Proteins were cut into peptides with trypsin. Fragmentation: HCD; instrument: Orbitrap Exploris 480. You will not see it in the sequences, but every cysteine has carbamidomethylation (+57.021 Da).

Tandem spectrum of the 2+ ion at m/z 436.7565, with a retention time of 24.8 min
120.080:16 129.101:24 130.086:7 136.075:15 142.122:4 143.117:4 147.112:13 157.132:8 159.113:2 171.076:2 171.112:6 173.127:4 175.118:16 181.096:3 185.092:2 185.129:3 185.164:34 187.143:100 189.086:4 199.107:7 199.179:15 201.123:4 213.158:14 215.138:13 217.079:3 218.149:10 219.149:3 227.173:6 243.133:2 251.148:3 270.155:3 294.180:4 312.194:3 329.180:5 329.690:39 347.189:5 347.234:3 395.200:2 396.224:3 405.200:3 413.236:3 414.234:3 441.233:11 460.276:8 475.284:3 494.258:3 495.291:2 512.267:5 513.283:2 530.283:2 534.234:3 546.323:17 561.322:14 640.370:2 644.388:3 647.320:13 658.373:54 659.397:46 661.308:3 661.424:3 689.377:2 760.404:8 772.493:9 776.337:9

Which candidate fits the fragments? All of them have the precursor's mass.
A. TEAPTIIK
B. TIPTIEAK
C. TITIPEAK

Answer: B, TIPTIEAK. Per candidate, the matched b and y ions number 1 for A, 10 for B and 6 for C.

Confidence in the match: confident
Peak identities: {"129.101": "y(1)-H2O", "130.086": "y(1)-NH3", "147.112": "y(1)", "171.112": "int(PT-CO)", "181.096": "int(PT-H2O)", "187.143": "a(2)", "199.107": "int(PT)", "201.123": "y(2)-NH3", "215.138": "b(2)", "218.149": "y(2)", "243.133": "int(IE)", "294.180": "b(3)-H2O", "312.194": "b(3)", "329.180": "y(3)-H2O", "329.690": "y(6)++", "347.189": "y(3)", "413.236": "b(4)", "441.233": "int(PTIE)", "460.276": "y(4)", "512.267": "int(PTIEA)", "561.322": "y(5)", "658.373": "y(6)"}